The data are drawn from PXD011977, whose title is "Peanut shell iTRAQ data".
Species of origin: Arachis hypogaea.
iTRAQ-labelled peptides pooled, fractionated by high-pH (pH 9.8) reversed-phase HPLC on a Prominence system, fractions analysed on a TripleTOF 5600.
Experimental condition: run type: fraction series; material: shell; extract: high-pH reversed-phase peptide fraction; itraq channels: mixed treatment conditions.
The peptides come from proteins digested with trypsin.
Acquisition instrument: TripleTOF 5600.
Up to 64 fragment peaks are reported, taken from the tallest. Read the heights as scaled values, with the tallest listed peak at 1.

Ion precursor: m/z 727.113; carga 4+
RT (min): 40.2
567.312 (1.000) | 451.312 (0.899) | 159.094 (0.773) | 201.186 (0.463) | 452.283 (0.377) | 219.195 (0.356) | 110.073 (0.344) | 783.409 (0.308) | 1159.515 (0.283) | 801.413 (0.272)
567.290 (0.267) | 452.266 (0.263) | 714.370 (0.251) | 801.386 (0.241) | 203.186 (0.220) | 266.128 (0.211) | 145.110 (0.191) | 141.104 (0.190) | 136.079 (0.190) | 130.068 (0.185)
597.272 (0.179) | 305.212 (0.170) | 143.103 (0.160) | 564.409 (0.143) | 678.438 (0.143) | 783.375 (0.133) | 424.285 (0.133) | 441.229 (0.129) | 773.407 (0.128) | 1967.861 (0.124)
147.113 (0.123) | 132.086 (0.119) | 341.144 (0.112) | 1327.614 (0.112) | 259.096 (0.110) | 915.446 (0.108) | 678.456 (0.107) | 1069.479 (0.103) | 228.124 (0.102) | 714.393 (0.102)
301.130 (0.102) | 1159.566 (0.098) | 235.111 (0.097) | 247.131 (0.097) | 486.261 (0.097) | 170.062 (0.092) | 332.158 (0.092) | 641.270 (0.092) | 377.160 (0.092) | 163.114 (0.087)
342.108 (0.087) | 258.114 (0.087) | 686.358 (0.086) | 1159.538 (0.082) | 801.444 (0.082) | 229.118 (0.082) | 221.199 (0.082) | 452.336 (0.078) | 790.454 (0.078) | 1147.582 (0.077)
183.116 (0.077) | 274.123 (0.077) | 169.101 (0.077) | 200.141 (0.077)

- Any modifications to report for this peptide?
  Yes. Modification entry: an iTRAQ 8-plex tag on the N-terminus and an iTRAQ 8-plex tag on K19.

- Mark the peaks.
  451.31 y1, 564.41 y2, 678.44 y3, 452.28 b1, 567.31 b2, 714.37 b3, 801.41 b4, 1159.54 b7, 1327.61 b9, 790.45 y4-NH3, 783.41 b4-H2O, 1967.86 b14-H2O, 424.29 a1, 301.13 internal YH, 341.14 internal GDPA, 110.07 imm. H, 159.09 imm. W, 305.21 cleaved tag

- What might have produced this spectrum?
  [iTRAQ8plex]-FDFSWGDPAYHQETLENLK[iTRAQ8plex]
Assignment confidence: 99%
Next best: none in contention

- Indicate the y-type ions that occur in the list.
  y1, y2 and y3.